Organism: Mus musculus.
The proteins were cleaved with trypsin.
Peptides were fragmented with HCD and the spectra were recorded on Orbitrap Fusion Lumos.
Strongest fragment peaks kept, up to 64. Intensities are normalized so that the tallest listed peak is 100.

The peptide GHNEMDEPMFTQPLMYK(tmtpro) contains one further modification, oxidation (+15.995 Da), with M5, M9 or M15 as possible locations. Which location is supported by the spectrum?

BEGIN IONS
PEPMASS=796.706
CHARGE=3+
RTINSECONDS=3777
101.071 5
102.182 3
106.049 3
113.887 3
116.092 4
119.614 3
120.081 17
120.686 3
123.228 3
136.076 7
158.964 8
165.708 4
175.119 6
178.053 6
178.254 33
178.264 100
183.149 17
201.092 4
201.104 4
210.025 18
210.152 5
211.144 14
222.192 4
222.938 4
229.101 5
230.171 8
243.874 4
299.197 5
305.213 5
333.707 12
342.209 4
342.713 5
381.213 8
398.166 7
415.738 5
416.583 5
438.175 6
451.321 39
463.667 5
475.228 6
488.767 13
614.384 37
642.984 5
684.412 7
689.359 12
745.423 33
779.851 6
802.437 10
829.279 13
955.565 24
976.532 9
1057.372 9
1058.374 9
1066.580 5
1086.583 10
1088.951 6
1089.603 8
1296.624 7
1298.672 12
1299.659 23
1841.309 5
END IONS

M5, not M9, is consistent with b8(2+) at 463.667 and b7 at 829.279. Take y3 at 745.423, b7 at 829.279 and y5 at 955.565: this evidence fits M5 and not M15. With the modification at M5, the peptide reads GHNEM(ox)DEPMFTQPLMYK(tmtpro).

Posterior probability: 0.98
Fragment ions:
451.321 → y1
614.384 → y2
745.423 → y3
955.565 → y5
438.175 → b4
829.279 → b7
463.667 → b8(2+)
1057.372 → b9
101.071 → imm Q
120.081 → imm F
136.076 → imm Y
305.213 → whole tag
1058.374 → b9 iso1